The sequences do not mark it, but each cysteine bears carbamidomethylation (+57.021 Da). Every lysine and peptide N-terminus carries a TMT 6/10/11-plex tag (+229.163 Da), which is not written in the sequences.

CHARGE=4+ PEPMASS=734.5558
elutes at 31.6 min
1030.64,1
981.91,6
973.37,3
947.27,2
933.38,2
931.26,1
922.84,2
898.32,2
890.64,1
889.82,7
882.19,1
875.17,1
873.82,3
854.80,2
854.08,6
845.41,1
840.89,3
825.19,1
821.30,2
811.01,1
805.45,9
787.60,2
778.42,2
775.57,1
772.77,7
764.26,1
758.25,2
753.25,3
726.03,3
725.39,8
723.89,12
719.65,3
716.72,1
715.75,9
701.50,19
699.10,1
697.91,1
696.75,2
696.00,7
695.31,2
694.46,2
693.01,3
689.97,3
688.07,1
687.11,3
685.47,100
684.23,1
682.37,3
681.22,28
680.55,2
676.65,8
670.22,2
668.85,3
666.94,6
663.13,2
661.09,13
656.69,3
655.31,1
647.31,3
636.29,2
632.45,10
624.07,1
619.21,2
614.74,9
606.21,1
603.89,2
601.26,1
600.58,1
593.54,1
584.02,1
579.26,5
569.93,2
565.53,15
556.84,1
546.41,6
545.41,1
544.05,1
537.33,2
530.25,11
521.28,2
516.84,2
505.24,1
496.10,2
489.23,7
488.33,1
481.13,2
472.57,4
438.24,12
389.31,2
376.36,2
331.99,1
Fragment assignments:
b5(2+) 438.24
b7-98(2+) 530.25
y5(2+) 546.41
b8-98(2+) or b3-98 565.53
b7(2+) 579.26
b8(2+) 614.74
y7(2+) or y12(3+) 632.45
b9-98(2+) 647.31
y8-98(2+) 666.94
y8(2+) 715.75
y9-98(2+) 723.89
b10(2+) 753.25
y11-98(2+) 840.89
b13-98(2+) 873.82
y13-98(2+) 981.91
First choice: EHS(ph)PDS(ph)DAYNS(ph)GDDKNEK
Probability: 0.95
Formula: C104[13C]12H181N27[15N]3O52P3 | Calculated mass: 2934.1968 Da | Share of listed intensity explained: 25% | Bond coverage: 5 of 17 | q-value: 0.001 | Order not shown by the fragments: E1-D5, S6-D7, Y9-N10, S11-D13, D14-K18

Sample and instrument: The analysed material came from Homo sapiens. The sample: strain: HEK293T; material: cells; extract: phosphopeptide enrichment (Fe-NTA); fraction: 1. Protease used: trypsin. Note that the data were acquired on Orbitrap Fusion Lumos with CID fragmentation. Low-resolution MS/MS; allow 0.5 m/z on fragment masses.